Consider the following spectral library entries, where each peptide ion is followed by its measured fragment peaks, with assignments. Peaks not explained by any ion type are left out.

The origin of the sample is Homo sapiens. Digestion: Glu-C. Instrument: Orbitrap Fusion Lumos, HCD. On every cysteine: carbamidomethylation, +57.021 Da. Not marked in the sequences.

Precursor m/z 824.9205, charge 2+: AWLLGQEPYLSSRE
101.071 3 Imm-Q
102.055 2 Imm-E
130.050 3 y1-H2O
136.076 7 Imm-Y
148.060 8 y1
159.092 8 Imm-W
173.129 6 internal-LS-CO
186.088 4 internal-GQ
199.181 6 internal-LL-CO
201.124 6 internal-LS
227.176 4 internal-LL
230.129 14 a2
258.110 3 internal-QE
258.124 90 b2
272.176 2 internal-WL-CO
299.172 4 internal-LGQ
300.171 3 internal-WL
315.129 3 internal-GQE
371.209 42 b3
391.195 7 y3
412.256 2 internal-LLGQ
456.297 2 a4
478.227 17 y4
484.292 3 b4
591.313 5 y5
798.412 4 b7
834.404 5 y7-NH3
851.427 78 y7
962.460 3 y8-H2O
963.469 3 y8-H2O 13C
980.469 25 y8
1091.506 3 y9-NH3
1108.528 14 y9
1147.544 3 y10-H2O
1148.527 5 y10-NH3
1165.549 100 y10
1261.611 3 y11-NH3
1278.633 44 y11
1391.716 17 y12
Reliability: very strong

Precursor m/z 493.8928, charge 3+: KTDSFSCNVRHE
101.107 6 a1
102.055 45 Imm-E
110.071 27 Imm-H
120.081 38 Imm-F
130.050 38 y1-H2O
133.043 19 Imm-C(cam)
148.060 100 y1
189.087 8 internal-TD-CO
207.113 21 internal-SF-CO
213.123 5 b2-NH3
217.082 26 internal-TD
235.108 9 internal-SF
285.119 29 y2
286.103 11 internal-TDS-H2O
294.168 7 internal-RH
304.114 15 internal-TDS
345.177 5 b3
407.685 13 y6^2+
414.199 7 b4-H2O
432.209 9 b4
441.221 50 y3
451.202 28 y7^2+
487.889 8 precursor-H2O^3+
488.218 35 precursor-NH3^3+
524.735 20 y8^2+
540.289 27 y4
559.247 9 y9-H2O^2+
568.252 43 y9^2+
579.278 12 b5
598.282 14 b10^2+
616.759 9 y10-H2O^2+
625.765 39 y10^2+
637.305 7 y5-NH3
648.300 10 b6-H2O
654.333 49 y5
666.310 11 b6
667.289 17 y11-H2O^2+
676.289 67 y11^2+
797.333 6 y6-NH3
814.363 45 y6
884.371 9 y7-NH3
901.395 79 y7
1048.463 16 y8
1135.495 16 y9
Reliability: very strong

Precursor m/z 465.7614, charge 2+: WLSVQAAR
84.045 9 Imm-Q-NH3
86.097 100 Imm-L/I
101.071 4 Imm-Q
158.093 3 y1-NH3
159.092 31 Imm-W
175.119 10 y1
272.176 40 a2
300.170 7 b2
315.166 3 internal-SVQ
317.193 4 y3
387.204 2 b3
428.226 3 y4-NH3
445.252 10 y4
544.320 12 y5
631.352 100 y6
726.426 3 y7-H2O
744.436 35 y7
Reliability: very strong

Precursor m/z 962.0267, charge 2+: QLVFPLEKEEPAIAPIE
120.081 10 Imm-F
141.102 5 internal-PA-CO
148.061 3 y1
169.097 11 internal-PA
183.149 47 internal-PL-CO
211.144 52 internal-PL
214.155 19 a2
224.140 5 b2-H2O
225.124 3 b2-NH3
242.150 27 b2
261.145 16 y2
282.182 10 internal-PAI
313.224 2 a3
323.208 8 b3-H2O
324.192 9 b3-NH3
340.187 10 y3-H2O
341.219 34 b3
353.219 5 internal-PAIA
358.198 100 y3
429.235 38 y4
460.293 2 a4
468.283 5 internal-PLEK
470.277 5 b4-H2O
471.262 4 b4-NH3
487.256 2 internal-FPLE
488.288 7 b4
568.315 2 b5-NH3
597.325 3 internal-PLEKE
682.367 2 b12-H2O^2+
691.373 2 b12^2+
698.427 2 b6
710.409 9 y7
726.370 10 internal-PLEKEE
738.912 2 b13-H2O^2+
739.400 10 b13-NH3^2+
809.456 3 b7-H2O
827.468 4 b7
955.558 2 b8
1066.591 2 b9-H2O
1067.581 4 b9-NH3
1078.580 41 y10-H2O
1084.605 4 b9
1096.592 2 y10
1195.636 3 b10-H2O
1196.623 8 b10-NH3
1213.647 13 b10
1364.713 5 b12-NH3
1381.736 6 b12
1435.768 18 y13
1466.823 2 a13
1476.808 4 b13-H2O
1477.802 4 b13-NH3
1494.820 8 b13
1537.859 2 a14
1547.848 8 b14-H2O
1548.840 12 b14-NH3
1565.857 16 b14
1582.836 8 y14
1681.905 2 y15
Reliability: very strong

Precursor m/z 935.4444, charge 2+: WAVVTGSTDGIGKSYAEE
148.061 10 y1
159.092 14 Imm-W
230.129 27 a2
258.124 100 b2
259.093 27 y2-H2O
277.103 9 y2
357.193 73 b3
783.353 42 y7
953.457 22 y9
1256.563 8 y12
1313.584 31 y13
1414.633 38 y14
1513.701 21 y15
Reliability: very strong